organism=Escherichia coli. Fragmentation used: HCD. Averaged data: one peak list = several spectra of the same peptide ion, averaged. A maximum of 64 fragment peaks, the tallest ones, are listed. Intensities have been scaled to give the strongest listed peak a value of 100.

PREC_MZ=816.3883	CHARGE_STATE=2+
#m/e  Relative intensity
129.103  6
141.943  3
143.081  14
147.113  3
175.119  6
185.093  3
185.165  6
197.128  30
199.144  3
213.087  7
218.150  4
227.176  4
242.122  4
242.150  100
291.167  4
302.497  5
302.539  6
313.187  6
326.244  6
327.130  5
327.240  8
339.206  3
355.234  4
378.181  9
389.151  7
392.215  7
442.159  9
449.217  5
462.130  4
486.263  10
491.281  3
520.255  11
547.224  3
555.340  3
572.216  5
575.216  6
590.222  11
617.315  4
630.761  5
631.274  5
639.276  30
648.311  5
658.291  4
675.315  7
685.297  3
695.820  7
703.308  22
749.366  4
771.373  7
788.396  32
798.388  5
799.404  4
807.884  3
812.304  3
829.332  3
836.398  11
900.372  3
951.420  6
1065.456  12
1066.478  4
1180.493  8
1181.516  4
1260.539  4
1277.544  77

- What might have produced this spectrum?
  {"AAVIPDNDSTQAAC[Carbamidomethyl]AK": "confident"}

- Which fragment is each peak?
  b3 242.15, y12 1277.54, y12++ 639.28, b2 143.08, y10 1065.46, y5 520.26, y8 836.40, y3 378.18, internal PDND 442.16, a4 327.24, y11 1180.49, y13++ 695.82, internal PD 213.09, y9 951.42, y1-H2O 129.10, y4 449.22, y6 648.31, internal PDN 327.13, y12-NH3++ iso1 631.27, y12-NH3++ 630.76, b4 355.23, y2 218.15, y7 749.37, y11 iso1 1181.52, y1 147.11, internal PD-CO 185.09

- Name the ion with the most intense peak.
  m/z 242.150 is identified as b3, representing the first 3 residues (AAV), charge 1+.

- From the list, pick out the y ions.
  y1, y2, y3, y4, y5, y6, y7, y8, y9, y10, y11, y12 and y13.

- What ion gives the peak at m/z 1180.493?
  mz=1180.493; ion=y11; description=the last 11 residues (DNDSTQAACAK), charge 1+